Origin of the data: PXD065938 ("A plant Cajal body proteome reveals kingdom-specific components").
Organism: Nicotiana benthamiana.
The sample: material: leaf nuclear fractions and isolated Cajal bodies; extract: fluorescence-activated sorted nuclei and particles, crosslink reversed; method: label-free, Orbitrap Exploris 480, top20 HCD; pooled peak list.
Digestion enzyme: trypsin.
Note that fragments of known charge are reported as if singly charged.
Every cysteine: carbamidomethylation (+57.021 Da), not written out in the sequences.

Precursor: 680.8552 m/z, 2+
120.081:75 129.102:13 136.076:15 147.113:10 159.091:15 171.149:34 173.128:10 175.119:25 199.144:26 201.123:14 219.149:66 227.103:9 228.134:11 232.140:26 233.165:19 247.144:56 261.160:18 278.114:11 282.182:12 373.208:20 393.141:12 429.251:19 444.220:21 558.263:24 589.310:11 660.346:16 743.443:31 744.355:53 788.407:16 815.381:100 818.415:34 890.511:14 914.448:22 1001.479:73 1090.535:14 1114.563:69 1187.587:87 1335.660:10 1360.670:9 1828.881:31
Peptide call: FVLSVAWNPDGR (prob. 99%)
Monoisotopic mass: 1359.6935 Da | Precursor error: +1.7 ppm | Share of listed intensity explained: 53% | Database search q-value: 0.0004 | Residues whose order the peaks leave open: F1-V2, A6-W7, P9-D10
Peak labels: {"120.081": "imm F", "159.091": "imm W", "173.128": "int. LS-28", "175.119": "y1", "201.123": "int. LS", "219.149": "a2", "232.140": "y2", "247.144": "b2", "429.251": "b4-18", "444.220": "y4", "558.263": "y5", "815.381": "y7", "914.448": "y8", "1001.479": "y9", "1114.563": "y10"}